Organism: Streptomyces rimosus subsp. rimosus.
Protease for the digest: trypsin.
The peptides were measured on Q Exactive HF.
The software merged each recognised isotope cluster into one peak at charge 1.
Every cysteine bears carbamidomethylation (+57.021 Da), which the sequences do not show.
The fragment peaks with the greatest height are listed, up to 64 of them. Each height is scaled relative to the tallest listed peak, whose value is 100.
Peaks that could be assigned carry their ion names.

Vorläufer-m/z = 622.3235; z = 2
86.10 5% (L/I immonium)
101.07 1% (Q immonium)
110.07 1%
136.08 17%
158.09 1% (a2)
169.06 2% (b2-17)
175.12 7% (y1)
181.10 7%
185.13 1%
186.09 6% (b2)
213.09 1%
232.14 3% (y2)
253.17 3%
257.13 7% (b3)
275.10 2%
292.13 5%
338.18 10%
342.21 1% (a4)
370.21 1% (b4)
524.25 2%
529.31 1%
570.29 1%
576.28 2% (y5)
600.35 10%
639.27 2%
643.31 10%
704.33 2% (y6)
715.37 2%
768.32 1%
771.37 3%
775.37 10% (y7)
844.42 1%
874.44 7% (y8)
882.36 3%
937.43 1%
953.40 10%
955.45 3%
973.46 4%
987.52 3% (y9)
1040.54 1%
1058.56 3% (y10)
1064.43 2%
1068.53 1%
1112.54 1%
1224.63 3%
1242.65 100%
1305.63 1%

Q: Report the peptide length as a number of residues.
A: 12 residues.

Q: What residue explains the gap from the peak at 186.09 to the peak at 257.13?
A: With a residue mass of 71.04, alanine (A) matches the gap of 71.04.

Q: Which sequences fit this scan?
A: GQALVAQTQDGR, almost certain

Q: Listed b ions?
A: b2, b3 and b4.

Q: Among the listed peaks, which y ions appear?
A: y1, y2, y5, y6, y7, y8, y9 and y10.